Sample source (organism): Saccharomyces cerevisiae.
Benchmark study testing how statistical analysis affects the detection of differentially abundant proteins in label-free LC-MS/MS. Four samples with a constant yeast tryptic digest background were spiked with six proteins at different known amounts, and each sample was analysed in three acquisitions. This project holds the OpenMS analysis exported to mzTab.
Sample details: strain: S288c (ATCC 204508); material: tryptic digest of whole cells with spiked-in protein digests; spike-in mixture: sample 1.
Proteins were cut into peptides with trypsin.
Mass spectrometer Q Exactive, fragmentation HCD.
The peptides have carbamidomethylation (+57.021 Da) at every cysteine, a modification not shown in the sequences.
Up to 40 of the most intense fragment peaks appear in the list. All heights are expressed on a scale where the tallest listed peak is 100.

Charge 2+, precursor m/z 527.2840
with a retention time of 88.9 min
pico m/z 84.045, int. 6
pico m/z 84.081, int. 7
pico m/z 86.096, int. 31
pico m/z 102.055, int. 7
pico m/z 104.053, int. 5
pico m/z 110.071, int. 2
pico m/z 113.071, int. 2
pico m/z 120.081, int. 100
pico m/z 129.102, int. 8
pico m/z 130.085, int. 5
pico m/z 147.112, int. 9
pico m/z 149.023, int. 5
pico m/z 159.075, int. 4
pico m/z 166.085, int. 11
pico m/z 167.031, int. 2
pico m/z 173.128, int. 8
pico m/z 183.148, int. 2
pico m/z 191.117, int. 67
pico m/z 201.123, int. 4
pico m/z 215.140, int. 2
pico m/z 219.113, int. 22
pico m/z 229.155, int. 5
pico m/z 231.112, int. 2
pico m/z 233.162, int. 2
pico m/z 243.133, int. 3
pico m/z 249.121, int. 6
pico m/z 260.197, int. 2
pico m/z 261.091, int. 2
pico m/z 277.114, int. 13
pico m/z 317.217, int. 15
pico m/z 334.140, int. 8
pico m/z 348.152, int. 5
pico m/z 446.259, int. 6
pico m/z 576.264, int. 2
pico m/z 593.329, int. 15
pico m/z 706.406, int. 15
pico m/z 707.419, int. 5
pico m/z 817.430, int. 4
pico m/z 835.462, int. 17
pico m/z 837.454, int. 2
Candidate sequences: {"AFELFEGLK": "firm"}
Calculated mass: 1052.5542 Da; Matched intensity: 81%; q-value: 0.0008; Protein match: Branched-chain-amino-acid aminotransferase, mitochondrial (BAT1, P38891); Protein positions: 89-97; Taxon: Saccharomyces cerevisiae; Termini: one end was not made by the enzyme
Fragment ions:
imm(E-H2O)	84.045
imm(K-NH3)	84.081
imm(L/I)	86.096
imm(E)	102.055
imm(F)	120.081
y1-H2O	129.102
y1-NH3	130.085
y1	147.112
a2	191.117
internal EL-CO	215.140
b2	219.113
internal EL	243.133
y2	260.197
y3	317.217
internal FEG	334.140
b3	348.152
y4	446.259
y5	593.329
y6	706.406
y7-H2O	817.430
y7	835.462